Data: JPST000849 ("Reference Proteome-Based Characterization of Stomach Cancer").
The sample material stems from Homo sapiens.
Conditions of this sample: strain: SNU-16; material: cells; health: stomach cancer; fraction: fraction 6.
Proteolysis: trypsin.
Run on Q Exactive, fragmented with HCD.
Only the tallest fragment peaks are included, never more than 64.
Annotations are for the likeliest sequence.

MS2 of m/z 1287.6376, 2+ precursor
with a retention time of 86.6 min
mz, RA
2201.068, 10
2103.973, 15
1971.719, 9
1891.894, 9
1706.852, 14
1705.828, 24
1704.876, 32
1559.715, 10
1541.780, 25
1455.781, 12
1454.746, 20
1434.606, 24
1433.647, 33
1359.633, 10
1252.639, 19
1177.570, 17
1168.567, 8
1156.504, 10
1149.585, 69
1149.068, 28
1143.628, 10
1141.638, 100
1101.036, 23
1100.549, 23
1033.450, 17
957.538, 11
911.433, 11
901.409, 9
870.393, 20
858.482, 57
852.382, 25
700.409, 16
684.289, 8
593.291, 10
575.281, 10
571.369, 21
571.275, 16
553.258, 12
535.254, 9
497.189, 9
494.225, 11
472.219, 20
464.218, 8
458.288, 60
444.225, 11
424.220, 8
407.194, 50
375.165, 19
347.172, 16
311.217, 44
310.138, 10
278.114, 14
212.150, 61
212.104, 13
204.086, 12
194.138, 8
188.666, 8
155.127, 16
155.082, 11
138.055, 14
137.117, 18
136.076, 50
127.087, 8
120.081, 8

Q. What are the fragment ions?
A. imm(F) (120.081), int GP-CO (127.087), imm(Y) (136.076), y1-H2O (137.117), int GP (155.082), y1 (155.127), y2-H2O (194.138), int GGP (212.104), y2 (212.150), b3 (278.114), int PPD (310.138), y3 (311.217), a4 (347.172), b4 (375.165), int PPPD (407.194), a5 (444.225), y4 (458.288), b5 (472.219), int PPPDS (494.225), int PSVGTE (571.275), y5 (571.369), int PPPDSV (593.291), b7 (684.289), y6 (700.409), b9-H2O (852.382), y8 (858.482), b9 (870.393), y9 (957.538), b10 (1033.450), y21^2+ (1100.549), y11 (1141.638), y22^2+ (1149.068), y23-H2O^2+ (1168.567), y23^2+ (1177.570), b14 (1433.647), y14 (1454.746), y15 (1541.780), y16 (1704.876)

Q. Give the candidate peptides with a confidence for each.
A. {"YGGPPPDSVYSGQQPSVGTEIFVGK[Label:13C(6)15N(2)]": "firm, 99%"}

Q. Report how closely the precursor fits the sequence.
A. The mass error is +3.0 ppm, as the calculated m/z is 1287.6337.

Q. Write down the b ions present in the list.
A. b3, b4, b5, b7, b9, b10 and b14.